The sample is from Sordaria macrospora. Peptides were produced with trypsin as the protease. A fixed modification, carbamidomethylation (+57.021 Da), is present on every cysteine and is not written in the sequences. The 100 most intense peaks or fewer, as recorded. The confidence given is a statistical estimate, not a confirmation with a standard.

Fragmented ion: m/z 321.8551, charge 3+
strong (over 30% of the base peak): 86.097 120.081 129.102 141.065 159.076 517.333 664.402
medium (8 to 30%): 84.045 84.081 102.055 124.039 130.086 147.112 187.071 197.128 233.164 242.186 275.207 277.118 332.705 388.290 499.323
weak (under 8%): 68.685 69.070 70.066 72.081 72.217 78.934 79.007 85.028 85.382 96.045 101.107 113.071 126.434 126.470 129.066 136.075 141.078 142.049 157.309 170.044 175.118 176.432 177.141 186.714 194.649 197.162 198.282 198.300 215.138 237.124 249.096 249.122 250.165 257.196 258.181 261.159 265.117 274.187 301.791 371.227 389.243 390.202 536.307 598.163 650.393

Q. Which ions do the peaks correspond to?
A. 147.112 is y(1) | 275.207 is y(2) | 388.290 is y(3) | 194.649 is y(3)^2 | 517.333 is y(4) | 664.402 is y(5) | 332.705 is y(5)^2 | 389.243 is y(6)^2 | 187.071 is b(2) | 129.102 is y(1)-H2O | 130.086 is y(1)-NH3 | 257.196 is y(2)-H2O | 258.181 is y(2)-NH3 | 499.323 is y(4)-H2O | 250.165 is y(4)-H2O^2 | 159.076 is a(2) | 233.164 is IF-CO internal | 242.186 is LK internal | 249.122 is FE-CO internal | 261.159 is IF internal | 277.118 is FE internal | 371.227 is ELK internal | 390.202 is EIF internal | 84.045 is immonium E-H2O | 84.081 is immonium K-NH3 | 86.097 is immonium L/I | 101.107 is immonium K | 102.055 is immonium E | 120.081 is immonium F

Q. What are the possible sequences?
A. GEIFELKK
Confidence: 99%

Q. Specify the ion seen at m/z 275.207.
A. mz=275.207; ion=y(2); description=the last 2 residues (KK), charge 1+

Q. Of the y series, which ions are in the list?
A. y1, y2, y3, y4, y5 and y6.

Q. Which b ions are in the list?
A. b2.